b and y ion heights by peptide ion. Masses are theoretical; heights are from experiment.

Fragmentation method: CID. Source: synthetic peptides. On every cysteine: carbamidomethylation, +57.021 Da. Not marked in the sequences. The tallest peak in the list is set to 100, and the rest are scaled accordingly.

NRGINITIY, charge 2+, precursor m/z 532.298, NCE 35
182.081 19 y1
221.132 1 b4++
271.151 1 b2
278.154 1 b5++
295.165 18 y2
328.173 1 b3
334.696 1 b6++
385.219 13 b7++
396.213 14 y3
441.761 100 b8++
475.277 1 y8++
509.297 7 y4
555.300 5 b5
623.340 8 y5
668.384 33 b6
736.424 1 y6
769.432 43 b7
793.445 1 y7
882.516 56 b8
949.547 1 y8

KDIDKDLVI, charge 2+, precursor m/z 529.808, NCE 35
231.170 24 y2
236.624 1 b4++
244.129 23 b2
294.192 1 y5++
300.671 1 b5++
344.254 4 y3
357.213 37 b3
358.185 11 b6++
408.247 26 y7++
459.281 3 y4
472.240 82 b4
587.376 32 y5
600.335 38 b5
702.403 23 y6
715.362 41 b6
815.487 48 y7
828.446 65 b7
927.515 58 b8
930.514 100 y8

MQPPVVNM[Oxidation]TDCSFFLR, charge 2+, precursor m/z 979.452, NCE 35
288.203 1 y2
357.159 1 b3
435.271 1 y3
454.212 1 b4
553.280 1 b5
582.340 1 y4
596.760 1 y9++
652.349 2 b6
653.781 1 y10++
669.372 1 y5
703.316 1 y11++
752.850 1 y12++
766.392 1 b7
829.403 2 y6
849.903 100 y14++
913.427 1 b8
913.932 1 y15++
944.429 1 y7
1014.475 1 b9
1045.477 1 y8
1129.502 1 b10
1192.513 1 y9
1289.532 1 b11
1306.555 5 y10
1376.564 1 b12
1405.624 2 y11
1504.692 1 y12
1523.633 1 b13
1601.745 1 y13
1670.701 1 b14
1698.798 4 y14
1783.785 1 b15

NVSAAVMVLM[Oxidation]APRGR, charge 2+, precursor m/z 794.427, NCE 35
232.140 6 y2
301.151 6 b3
372.188 4 b4
388.242 5 y3
443.225 10 b5
458.263 7 y8++
485.294 19 y4
542.293 25 b6
556.331 21 y5
573.318 7 y10++
644.355 16 y12++
678.860 21 b13++
687.871 22 y13++
703.367 19 y6
707.371 16 b14++
737.405 31 y14++
772.402 100 b8
816.451 11 y7
885.486 12 b9
915.519 9 y8
1032.522 12 b10
1046.560 15 y9
1103.559 12 b11
1145.628 51 y10
1200.612 4 b12
1216.665 11 y11
1287.702 5 y12
1356.713 4 b13
1374.734 3 y13
1413.734 18 b14

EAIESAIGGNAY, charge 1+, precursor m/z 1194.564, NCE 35
367.161 1 y3
424.183 1 y4
443.214 1 b4
481.204 2 y5
530.246 1 b5
594.288 17 y6
601.283 13 b6
665.325 7 y7
714.367 27 b7
752.357 9 y8
771.388 9 b8
828.410 7 b9
881.400 7 y9
942.453 18 b10
994.484 5 y10
1013.490 100 b11
1065.521 1 y11

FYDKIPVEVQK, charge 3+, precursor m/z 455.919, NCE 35
138.089 1 y2++
147.113 1 y1
187.624 1 y3++
252.145 1 y4++
275.171 1 y2
277.634 1 b4++
301.679 1 y5++
311.139 18 b2
350.205 60 y6++
374.240 6 y3
426.166 3 b3
470.795 4 y8++
503.282 27 y4
528.308 100 y9++
546.292 1 b9++
554.261 9 b4
602.351 9 y5
609.840 38 y10++
610.322 38 b10++
667.345 16 b5
699.404 43 y6
764.398 1 b6
812.488 7 y7
863.466 1 b7
940.583 1 y8
992.509 1 b8
1091.577 1 b9

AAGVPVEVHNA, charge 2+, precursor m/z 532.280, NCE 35
200.103 10 b3
204.098 1 y2
285.138 1 y5++
299.171 44 b4
334.672 1 y6++
341.157 2 y3
383.198 9 y7++
396.224 1 b5
432.732 1 y8++
440.225 2 y4
461.243 2 y9++
487.756 5 b10++
495.293 2 b6
496.762 3 y10++
569.268 2 y5
624.335 1 b7
668.336 1 y6
723.404 1 b8
765.389 100 y7
860.462 1 b9
864.457 1 y8
921.479 3 y9
974.505 1 b10
992.516 1 y10